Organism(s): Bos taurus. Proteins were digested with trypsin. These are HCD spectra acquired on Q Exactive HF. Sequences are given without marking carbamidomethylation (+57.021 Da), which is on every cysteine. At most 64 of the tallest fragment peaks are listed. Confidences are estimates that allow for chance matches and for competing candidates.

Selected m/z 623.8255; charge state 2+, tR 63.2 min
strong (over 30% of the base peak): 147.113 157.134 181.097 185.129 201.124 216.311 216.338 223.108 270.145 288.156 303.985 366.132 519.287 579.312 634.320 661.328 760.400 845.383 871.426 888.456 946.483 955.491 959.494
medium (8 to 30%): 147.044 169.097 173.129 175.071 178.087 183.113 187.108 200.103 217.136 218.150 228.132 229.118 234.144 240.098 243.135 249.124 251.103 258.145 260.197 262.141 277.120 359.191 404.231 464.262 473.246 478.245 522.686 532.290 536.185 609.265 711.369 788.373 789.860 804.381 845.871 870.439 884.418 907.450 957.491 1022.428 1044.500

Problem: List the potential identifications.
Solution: SSLAQVEQWAK, probability 99%

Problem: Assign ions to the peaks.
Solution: 760.400 (y6) | 959.494 (y8) | 270.145 (b3-H2O) | 661.328 (y5) | 147.113 (y1) | 888.456 (y7) | 871.426 (y7-NH3) | 288.156 (b3) | 201.124 (y2-NH3) | 359.191 (b4) | 404.231 (y3) | 532.290 (y4) | 218.150 (y2) | 175.071 (b2) | 870.439 (y7-H2O)

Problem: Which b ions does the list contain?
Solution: b2, b3 and b4.

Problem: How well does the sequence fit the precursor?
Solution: m/z calculated: 623.8250. Resulting error: +0.9 ppm.

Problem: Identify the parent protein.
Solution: Pleckstrin homology domain-containing family A member 7 (PLEKHA7, A0A3Q1LRZ5), residues 466 to 476.